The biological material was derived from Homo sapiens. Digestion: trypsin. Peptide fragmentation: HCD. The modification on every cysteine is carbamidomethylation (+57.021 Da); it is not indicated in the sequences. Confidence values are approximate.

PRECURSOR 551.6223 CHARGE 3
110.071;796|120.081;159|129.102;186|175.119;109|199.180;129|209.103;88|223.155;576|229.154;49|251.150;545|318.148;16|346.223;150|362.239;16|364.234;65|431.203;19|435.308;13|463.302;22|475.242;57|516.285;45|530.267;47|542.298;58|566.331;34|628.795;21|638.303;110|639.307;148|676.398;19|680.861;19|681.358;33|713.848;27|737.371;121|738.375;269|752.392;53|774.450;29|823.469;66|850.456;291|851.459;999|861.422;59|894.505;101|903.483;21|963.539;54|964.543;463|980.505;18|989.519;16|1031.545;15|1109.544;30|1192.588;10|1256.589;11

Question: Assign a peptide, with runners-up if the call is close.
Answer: IIGIM[Oxidation]EEVADGFKSK
Est. probability: 99%

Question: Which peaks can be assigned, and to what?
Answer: 362.239 = y3, 566.331 = y5, 681.358 = y6, 752.392 = y7, 851.459 = y8, 980.505 = y9, 1109.544 = y10, 1256.589 = y11, 628.795 = y11(2+), 713.848 = y13(2+), 129.102 = y1-H2O, 1192.588 = y11-CH4SO, 199.180 = a2, 318.148 = int GIM[Oxidation], 120.081 = immonium F

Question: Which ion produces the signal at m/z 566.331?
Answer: The m/z 566.331 peak is y5, meaning the last 5 residues (GFKSK), charge 1+.

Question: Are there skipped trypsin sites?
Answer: 1 missed, following K13.

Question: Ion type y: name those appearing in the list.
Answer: y3, y5, y6, y7, y8, y9, y10, y11 and y13.